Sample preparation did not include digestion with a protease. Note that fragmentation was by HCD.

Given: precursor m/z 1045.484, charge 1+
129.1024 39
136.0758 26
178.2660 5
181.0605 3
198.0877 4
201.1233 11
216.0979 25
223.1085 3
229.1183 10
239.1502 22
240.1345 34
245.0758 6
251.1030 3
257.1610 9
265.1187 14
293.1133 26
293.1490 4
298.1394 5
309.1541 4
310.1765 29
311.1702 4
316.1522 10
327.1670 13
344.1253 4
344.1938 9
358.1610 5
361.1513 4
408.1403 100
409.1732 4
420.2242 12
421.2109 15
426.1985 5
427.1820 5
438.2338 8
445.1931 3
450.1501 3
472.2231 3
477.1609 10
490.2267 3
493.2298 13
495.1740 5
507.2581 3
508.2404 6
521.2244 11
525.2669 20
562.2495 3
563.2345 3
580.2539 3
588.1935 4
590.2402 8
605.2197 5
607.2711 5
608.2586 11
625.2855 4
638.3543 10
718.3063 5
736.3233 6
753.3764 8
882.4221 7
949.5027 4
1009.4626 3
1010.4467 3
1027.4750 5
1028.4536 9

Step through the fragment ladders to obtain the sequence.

Precursor m/z 1045.484 at 1+ works out to 1044.477 Da neutral mass.

From the C-terminus, the y series, with water plus one proton (19.018) as its origin:
y2 310.1765: +291.1587 = a gap, perhaps K + Y
y3 438.2338: +128.0573 = Q
y4 525.2669: +87.0331 = S
y5 638.3543: +113.0874 = L/I
y6 753.3764: +115.0221 = D
y7 882.4221: +129.0457 = E
End of the y ladder to MH+: 163.06 = Y

For the b series, read from the N-terminus and start from a proton (1.007):
b2 293.1133: +292.1060 = a gap, perhaps E + Y
b3 408.1403: +115.0270 = D
b4 521.2244: +113.0841 = L/I
b5 608.2586: +87.0342 = S
b6 736.3233: +128.0647 = Q
Between the last b ion and the whole peptide (MH+ - H2O): 291.15 = a gap, perhaps K + Y

These steps get as far as YEDLSQ(291.1587 Da), leaving the gaps open. Leu and Ile weigh the same, so both are written L.

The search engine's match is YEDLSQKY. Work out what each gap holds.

KY weighs 291.158, for the gap of 291.1587.
Calculated mass 1044.476 Da; observed 1044.477 Da.

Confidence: 0.99
Peaks accounted for:
| m/z | ion |
|---|---|
| 310.1765 | y2 |
| 438.2338 | y3 |
| 525.2669 | y4 |
| 638.3543 | y5 |
| 753.3764 | y6 |
| 882.4221 | y7 |
| 293.1133 | b2 |
| 408.1403 | b3 |
| 521.2244 | b4 |
| 608.2586 | b5 |
| 736.3233 | b6 |
| 420.2242 | y3-18 |
| 507.2581 | y4-18 |
| 508.2404 | y4-17 |
| 590.2402 | b5-18 |
| 718.3063 | b6-18 |
| 265.1187 | a2 |
| 493.2298 | a4 |
| 1027.4750 | prec-18 |
| 1028.4536 | prec-17 |
| 198.0877 | int. SQ-18 |
| 201.1233 | int. LS |
| 216.0979 | int. SQ |
| 229.1183 | int. DL |
| 245.0758 | int. ED |
| 257.1610 | int. QK |
| 298.1394 | int. DLS-18 |
| 316.1522 | int. DLS |
| 344.1938 | int. SQK |
| 358.1610 | int. EDL |
| 445.1931 | int. EDLS |
| 136.0758 | imm Y |